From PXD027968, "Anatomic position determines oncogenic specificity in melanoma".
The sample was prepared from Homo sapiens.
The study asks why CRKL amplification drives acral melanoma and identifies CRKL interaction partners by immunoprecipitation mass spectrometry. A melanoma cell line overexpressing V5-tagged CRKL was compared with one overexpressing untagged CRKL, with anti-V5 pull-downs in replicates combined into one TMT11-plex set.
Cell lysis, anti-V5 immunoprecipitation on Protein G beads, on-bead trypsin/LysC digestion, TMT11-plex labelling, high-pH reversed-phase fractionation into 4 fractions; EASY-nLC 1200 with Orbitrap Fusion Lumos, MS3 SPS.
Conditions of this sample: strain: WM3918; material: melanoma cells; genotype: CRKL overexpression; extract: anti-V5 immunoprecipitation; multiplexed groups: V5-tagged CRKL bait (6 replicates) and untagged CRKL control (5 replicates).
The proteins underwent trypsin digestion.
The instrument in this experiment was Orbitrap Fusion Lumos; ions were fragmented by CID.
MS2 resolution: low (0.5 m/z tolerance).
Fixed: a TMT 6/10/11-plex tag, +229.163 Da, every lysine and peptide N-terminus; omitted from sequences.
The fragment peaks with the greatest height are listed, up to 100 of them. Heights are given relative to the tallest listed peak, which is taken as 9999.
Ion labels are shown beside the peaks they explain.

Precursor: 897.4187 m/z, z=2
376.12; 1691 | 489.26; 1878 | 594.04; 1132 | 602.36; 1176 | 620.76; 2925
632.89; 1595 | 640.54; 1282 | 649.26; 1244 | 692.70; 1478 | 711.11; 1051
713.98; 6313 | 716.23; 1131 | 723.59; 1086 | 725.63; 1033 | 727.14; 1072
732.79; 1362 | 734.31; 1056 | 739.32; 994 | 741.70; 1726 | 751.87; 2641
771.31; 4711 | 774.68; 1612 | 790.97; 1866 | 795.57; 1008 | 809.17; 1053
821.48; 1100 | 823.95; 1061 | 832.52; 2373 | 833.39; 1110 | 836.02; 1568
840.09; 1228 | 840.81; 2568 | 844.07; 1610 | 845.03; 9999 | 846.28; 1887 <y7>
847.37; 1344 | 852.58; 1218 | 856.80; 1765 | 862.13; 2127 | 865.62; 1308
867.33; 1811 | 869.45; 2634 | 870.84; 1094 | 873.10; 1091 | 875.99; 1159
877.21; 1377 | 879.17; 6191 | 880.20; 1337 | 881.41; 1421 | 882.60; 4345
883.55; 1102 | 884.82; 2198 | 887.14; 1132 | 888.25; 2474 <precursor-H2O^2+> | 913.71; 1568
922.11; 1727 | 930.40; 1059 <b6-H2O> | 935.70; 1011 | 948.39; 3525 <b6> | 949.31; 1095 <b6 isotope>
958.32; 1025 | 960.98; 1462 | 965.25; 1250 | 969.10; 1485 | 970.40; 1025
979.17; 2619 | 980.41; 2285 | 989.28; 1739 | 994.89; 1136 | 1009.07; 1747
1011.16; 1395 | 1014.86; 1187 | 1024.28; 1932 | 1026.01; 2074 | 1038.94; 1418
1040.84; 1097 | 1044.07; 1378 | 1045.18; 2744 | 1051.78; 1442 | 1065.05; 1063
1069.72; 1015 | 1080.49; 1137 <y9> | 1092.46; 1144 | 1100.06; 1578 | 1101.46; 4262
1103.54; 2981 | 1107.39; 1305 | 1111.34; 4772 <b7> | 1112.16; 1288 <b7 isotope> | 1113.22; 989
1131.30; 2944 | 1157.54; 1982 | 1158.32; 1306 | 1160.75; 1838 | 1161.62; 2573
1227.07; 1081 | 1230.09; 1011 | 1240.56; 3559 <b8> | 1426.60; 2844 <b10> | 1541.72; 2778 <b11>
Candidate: IEIESFYEGEDFS, probability 0.75
Measured neutral mass: 1792.823 Da